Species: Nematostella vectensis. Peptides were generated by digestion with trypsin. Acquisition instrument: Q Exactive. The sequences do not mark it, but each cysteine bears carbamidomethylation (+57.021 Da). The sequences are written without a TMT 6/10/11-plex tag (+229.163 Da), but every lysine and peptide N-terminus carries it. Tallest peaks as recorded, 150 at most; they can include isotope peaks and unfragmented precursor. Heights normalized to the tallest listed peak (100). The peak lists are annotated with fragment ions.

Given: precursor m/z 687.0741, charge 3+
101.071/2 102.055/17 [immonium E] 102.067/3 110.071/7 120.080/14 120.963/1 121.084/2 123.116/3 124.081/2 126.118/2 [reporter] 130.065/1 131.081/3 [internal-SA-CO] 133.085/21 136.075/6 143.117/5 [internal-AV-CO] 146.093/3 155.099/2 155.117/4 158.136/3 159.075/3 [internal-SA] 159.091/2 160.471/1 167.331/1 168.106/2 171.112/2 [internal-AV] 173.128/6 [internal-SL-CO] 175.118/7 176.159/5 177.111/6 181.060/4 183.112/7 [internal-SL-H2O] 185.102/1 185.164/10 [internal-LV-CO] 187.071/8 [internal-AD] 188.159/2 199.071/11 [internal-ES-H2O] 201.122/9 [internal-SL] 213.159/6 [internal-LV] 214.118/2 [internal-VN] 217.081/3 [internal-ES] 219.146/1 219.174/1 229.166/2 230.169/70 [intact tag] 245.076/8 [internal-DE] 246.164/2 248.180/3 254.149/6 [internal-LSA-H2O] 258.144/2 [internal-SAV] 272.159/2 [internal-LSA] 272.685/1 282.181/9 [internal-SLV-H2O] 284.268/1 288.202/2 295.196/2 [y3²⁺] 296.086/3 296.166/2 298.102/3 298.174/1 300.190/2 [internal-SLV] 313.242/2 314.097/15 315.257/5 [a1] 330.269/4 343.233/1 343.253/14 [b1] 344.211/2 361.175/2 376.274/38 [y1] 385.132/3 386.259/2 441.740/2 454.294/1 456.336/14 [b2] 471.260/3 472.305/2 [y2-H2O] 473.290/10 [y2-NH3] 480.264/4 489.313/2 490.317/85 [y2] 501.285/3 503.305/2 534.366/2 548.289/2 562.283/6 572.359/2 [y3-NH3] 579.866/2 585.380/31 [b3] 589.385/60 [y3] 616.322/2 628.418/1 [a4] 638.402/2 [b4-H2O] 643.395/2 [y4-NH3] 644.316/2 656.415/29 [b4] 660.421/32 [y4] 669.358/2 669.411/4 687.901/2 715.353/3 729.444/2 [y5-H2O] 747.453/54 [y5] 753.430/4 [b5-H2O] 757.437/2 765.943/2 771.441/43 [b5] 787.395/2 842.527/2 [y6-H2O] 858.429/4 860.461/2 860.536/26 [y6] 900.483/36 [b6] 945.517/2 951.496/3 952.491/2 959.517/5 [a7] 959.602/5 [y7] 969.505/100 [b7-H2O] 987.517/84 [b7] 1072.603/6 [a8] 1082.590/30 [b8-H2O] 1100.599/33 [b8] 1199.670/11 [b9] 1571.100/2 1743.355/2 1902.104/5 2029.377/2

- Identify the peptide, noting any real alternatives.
  1. ILEADESLVLSAVNK - high

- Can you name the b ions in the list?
  b1, b2, b3, b4, b5, b6, b7, b8 and b9.

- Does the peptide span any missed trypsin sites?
  The peptide contains none.

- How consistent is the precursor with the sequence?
  Calculated m/z: 687.0732; error: +1.3 ppm.

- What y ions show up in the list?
  y1, y2, y3, y4, y5, y6 and y7.